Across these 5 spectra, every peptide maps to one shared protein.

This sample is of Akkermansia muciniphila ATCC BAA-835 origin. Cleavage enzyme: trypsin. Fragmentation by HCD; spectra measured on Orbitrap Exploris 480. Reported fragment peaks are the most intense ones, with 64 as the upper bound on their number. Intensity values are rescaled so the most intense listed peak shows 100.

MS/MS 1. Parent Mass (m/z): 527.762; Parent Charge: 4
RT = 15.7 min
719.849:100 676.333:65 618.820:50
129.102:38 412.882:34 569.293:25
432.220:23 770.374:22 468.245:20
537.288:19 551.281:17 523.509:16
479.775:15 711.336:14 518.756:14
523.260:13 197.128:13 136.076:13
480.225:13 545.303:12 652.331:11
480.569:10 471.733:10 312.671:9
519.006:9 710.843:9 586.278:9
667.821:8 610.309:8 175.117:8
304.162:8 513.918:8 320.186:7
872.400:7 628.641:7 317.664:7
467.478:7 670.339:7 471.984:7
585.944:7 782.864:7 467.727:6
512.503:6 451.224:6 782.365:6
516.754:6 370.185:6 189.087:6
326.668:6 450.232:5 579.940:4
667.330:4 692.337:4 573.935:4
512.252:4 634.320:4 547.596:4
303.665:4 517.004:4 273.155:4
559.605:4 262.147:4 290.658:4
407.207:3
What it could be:
- (pyro)-QIKDTTSDYDREKLQER [almost certain, 99%]
Matched peaks:
mz,ion
136.076,imm. Y
175.117,y1
189.087,internal TS
197.128,a2
273.155,y4(2+)
304.162,y2
320.186,y7(3+)
326.668,b6-H2O(2+)
370.185,b7-H2O(2+)
412.882,y9(3+)
432.220,y3
450.232,b4-H2O
451.224,y10(3+)
468.245,b4
471.733,y15(4+)
471.984,y15(4+) 13C
479.775,y7(2+)
513.918,y12(3+)
523.260,precursor-H2O(4+)
523.509,precursor-NH3(4+)
537.288,y8(2+)
545.303,y4
547.596,y13(3+)
551.281,b5-H2O
559.605,b14(3+)
569.293,b5
585.944,y14(3+)
586.278,y14(3+) 13C
610.309,y9-NH3(2+)
618.820,y9(2+)
628.641,y15(3+)
652.331,b6-H2O
667.330,y10-H2O(2+)
667.821,y10-NH3(2+)
670.339,b6
676.333,y10(2+)
710.843,y11-H2O(2+)
711.336,y11-NH3(2+)
719.849,y11(2+)
770.374,y12(2+)
782.365,b13(2+)
782.864,b13(2+) 13C
872.400,b8

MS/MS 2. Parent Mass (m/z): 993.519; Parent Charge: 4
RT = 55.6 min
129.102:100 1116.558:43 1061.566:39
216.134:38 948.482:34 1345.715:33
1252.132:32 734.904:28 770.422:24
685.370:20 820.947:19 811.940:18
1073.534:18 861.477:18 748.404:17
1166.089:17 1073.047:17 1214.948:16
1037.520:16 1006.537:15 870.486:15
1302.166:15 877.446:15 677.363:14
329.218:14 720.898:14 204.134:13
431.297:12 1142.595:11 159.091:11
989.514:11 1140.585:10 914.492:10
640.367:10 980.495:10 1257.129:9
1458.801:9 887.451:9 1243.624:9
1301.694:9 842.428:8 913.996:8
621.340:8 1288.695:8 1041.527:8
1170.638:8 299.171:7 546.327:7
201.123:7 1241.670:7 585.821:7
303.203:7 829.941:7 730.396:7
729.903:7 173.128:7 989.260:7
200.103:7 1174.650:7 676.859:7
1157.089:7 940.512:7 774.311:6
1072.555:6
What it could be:
- ISKPVDSSKEVAQVATVSANWDAEIGNIIAEAMDKVGK [almost certain, 99%]
Matched peaks:
mz,ion
129.102,y1-H2O
159.091,imm. W
173.128,a2
200.103,internal AQ
201.123,b2
204.134,y2
216.134,internal SK
299.171,internal VAQ
303.203,y3
329.218,b3
431.297,y4
546.327,y5
585.821,b11(2+)
621.340,b12(2+)
640.367,b6
676.859,b13-NH3(2+)
677.363,y6
685.370,b13(2+)
720.898,y14-H2O(2+)
729.903,y14(2+)
730.396,y7-H2O
734.904,b14(2+)
748.404,y7
770.422,b15(2+)
811.940,b16-H2O(2+)
820.947,b16(2+)
829.941,y16(2+)
861.477,b17-H2O(2+)
870.486,b17(2+)
877.446,y8
887.451,y17(2+)
913.996,b18(2+)
914.492,b18(2+) 13C
940.512,b19-H2O(2+)
948.482,y9
980.495,y18(2+)
989.260,precursor-NH3(4+)
989.514,precursor-NH3(4+) 13C
1006.537,b20(2+)
1037.520,y19(2+)
1061.566,y10
1116.558,y21(2+)
1157.089,b22(2+)
1166.089,y22(2+)
1170.638,b11
1174.650,y11
1214.948,y35(3+)
1241.670,b12
1243.624,y24-NH3(2+)
1252.132,y24(2+)
1257.129,b24(2+)
1288.695,y12
1345.715,y13
1458.801,y14

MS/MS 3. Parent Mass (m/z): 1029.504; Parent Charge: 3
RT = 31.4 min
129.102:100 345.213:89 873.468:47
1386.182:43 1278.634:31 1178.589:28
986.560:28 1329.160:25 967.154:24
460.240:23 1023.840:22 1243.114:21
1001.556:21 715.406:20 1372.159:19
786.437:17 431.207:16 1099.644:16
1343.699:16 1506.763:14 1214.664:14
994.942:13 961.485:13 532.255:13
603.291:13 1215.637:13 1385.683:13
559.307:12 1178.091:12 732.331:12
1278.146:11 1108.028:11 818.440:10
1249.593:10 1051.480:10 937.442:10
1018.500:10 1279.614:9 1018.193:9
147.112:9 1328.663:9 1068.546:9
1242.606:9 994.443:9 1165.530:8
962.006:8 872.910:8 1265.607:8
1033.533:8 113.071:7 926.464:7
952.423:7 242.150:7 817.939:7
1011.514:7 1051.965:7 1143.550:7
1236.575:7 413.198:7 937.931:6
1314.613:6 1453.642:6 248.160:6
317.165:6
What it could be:
- GMKNTAEGYNVATDKYEDLLSAGVVDPTK [almost certain, 99%]
Matched peaks:
mz,ion
129.102,y1-H2O
147.112,y1
248.160,y2
317.165,b3
345.213,y3
413.198,b4-H2O
431.207,b4
460.240,y4
532.255,b5
559.307,y5
603.291,b6
715.406,y7
732.331,b7
786.437,y8
817.939,y15(2+)
818.440,y15(2+) 13C
873.468,y9
952.423,b9
961.485,y18(2+)
986.560,y10
994.443,b18(2+)
994.942,b18(2+) 13C
1023.840,precursor-NH3(3+)
1099.644,y11
1165.530,b11
1178.091,y22(2+)
1178.589,y22(2+) 13C
1214.664,y12
1236.575,b12
1242.606,y23(2+)
1243.114,y23(2+) 13C
1278.146,y24(2+)
1328.663,y25(2+)
1329.160,y25(2+) 13C
1343.699,y13
1385.683,y26(2+)
1506.763,y14

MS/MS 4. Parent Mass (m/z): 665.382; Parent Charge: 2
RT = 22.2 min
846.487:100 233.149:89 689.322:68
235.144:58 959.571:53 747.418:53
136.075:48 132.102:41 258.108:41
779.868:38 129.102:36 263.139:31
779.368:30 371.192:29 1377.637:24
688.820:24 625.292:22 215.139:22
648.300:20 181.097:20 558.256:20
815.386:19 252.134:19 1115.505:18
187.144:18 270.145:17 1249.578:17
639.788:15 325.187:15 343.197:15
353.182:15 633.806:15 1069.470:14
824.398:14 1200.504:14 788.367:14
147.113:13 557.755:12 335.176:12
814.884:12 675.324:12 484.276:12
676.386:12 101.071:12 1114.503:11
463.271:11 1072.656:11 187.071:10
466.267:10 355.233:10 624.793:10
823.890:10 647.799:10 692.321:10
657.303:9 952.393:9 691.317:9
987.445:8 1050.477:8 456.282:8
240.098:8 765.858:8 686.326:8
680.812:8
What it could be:
- EGALIVANVKGMK [almost certain, 99%]
Matched peaks:
mz,ion
129.102,y1-H2O
147.113,y1
187.071,b2
240.098,b3-H2O
258.108,b3
335.176,y3
343.197,a4
353.182,b4-H2O
355.233,internal GALI
371.192,b4
456.282,a5
463.271,y4
466.267,b5-H2O
484.276,b5
676.386,y6
747.418,y7
846.487,y8
959.571,y9
1072.656,y10

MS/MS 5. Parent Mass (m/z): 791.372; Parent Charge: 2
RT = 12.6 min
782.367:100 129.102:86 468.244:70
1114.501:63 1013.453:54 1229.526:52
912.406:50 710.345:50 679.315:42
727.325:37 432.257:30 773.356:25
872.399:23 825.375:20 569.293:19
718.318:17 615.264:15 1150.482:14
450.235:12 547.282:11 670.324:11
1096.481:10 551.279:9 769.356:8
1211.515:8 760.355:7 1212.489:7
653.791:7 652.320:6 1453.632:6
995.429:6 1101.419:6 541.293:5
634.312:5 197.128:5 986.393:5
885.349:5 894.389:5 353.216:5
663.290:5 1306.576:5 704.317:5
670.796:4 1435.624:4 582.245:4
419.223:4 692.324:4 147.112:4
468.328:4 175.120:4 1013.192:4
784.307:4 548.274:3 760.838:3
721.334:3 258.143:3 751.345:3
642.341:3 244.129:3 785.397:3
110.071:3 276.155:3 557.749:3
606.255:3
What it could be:
- (pyro)-QIKDTTSDYDREK [almost certain, 99%]
Matched peaks:
mz,ion
129.102,y1-H2O
147.112,y1
197.128,a2
244.129,internal KD
258.143,y2-H2O
276.155,y2
353.216,b3
432.257,y3
450.235,b4-H2O
468.244,b4
541.293,a5
547.282,y4
551.279,b5-H2O
557.749,y9(2+)
569.293,b5
606.255,y10-H2O(2+)
615.264,y10(2+)
652.320,b6-H2O
653.791,b11(2+)
670.796,y11-NH3(2+)
679.315,y11(2+)
692.324,y5-H2O
710.345,y5
718.318,b12(2+)
782.367,precursor-H2O(2+)
825.375,y6
872.399,b8
894.389,y7-H2O
912.406,y7
995.429,y8-H2O
1013.453,y8
1096.481,y9-H2O
1114.501,y9
1150.482,b10
1211.515,y10-H2O
1212.489,y10-NH3
1229.526,y10
1306.576,b11
1435.624,b12

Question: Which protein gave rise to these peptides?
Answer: Chaperonin GroEL (groEL, B2UKV8).

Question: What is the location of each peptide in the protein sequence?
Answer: ISKPVDSSKEVAQVATVSANWDAEIGNIIAEAMDKVGK (133-170), QIKDTTSDYDREK (351-363), QIKDTTSDYDREKLQER (351-367), EGALIVANVKGMK (459-471), GMKNTAEGYNVATDKYEDLLSAGVVDPTK (469-497).

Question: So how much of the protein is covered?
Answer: They account for 94 of the protein's 550 residues (17%).